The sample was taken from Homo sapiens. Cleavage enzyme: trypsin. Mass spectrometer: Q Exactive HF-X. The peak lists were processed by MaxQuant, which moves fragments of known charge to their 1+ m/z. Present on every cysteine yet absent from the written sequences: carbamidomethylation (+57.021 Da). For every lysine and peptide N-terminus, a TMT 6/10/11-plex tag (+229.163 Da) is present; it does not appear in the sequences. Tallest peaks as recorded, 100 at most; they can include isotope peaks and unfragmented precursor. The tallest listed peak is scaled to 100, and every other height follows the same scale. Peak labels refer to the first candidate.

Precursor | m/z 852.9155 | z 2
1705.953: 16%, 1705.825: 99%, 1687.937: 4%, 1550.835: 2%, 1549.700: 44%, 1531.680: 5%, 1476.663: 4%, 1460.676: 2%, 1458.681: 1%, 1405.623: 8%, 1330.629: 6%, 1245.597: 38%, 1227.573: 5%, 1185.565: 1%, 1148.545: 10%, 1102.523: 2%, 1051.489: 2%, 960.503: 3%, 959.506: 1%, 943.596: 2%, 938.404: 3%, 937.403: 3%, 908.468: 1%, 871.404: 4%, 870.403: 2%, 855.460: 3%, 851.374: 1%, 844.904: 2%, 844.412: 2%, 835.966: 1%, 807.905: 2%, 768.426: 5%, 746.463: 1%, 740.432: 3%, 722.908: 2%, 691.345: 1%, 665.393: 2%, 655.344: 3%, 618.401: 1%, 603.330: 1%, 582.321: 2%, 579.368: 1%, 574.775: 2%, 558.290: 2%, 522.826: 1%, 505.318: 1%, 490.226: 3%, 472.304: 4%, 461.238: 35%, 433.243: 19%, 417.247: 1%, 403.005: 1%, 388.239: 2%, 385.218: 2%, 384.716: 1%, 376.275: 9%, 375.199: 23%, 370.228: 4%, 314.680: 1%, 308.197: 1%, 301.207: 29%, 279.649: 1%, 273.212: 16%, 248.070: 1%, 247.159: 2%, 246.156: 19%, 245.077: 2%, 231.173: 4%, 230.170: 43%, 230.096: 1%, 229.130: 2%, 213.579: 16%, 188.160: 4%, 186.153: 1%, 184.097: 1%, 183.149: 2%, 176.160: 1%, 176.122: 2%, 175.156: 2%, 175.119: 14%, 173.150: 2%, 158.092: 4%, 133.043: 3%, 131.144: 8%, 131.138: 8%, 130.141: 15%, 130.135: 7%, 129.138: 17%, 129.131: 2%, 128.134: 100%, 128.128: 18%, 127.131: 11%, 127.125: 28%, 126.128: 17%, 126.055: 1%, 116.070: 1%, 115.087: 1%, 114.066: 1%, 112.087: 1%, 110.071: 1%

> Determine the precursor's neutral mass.
First m/z − 1.00728, then × 2: 1703.816 Da.

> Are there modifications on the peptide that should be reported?
No, none to report.

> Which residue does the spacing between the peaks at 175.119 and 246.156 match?
A residue mass of 71.037, that of alanine (A), matches the observed gap of 71.037.

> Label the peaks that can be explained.
112.087 imm(R-NH3), 126.128 tag reporter, 127.125 tag reporter, 127.131 tag reporter, 128.128 tag reporter, 128.134 tag reporter, 129.131 tag reporter, 129.138 tag reporter, 130.135 tag reporter, 130.141 tag reporter, 131.138 tag reporter, 131.144 tag reporter, 133.043 imm(C(cam)), 158.092 y1-NH3, 175.119 y1, 176.122 y1 13C, 229.130 y2-NH3, 230.170 whole tag, 231.173 whole tag 13C, 246.156 y2, 247.159 y2 13C, 273.212 a1, 301.207 b1, 308.197 int(PPL), 375.199 y3, 433.243 a2, 461.238 b2, 490.226 y4, 558.290 b3, 655.344 b4, 740.432 a5, 768.426 b5, 855.460 b6, 937.403 y8, 1102.523 b8, 1227.573 y11-NH3, 1330.629 b10

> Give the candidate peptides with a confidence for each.
ACPPLSCSLDEAR (99%)

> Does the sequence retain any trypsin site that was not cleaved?
None present.

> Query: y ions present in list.
y1, y2, y3, y4 and y8.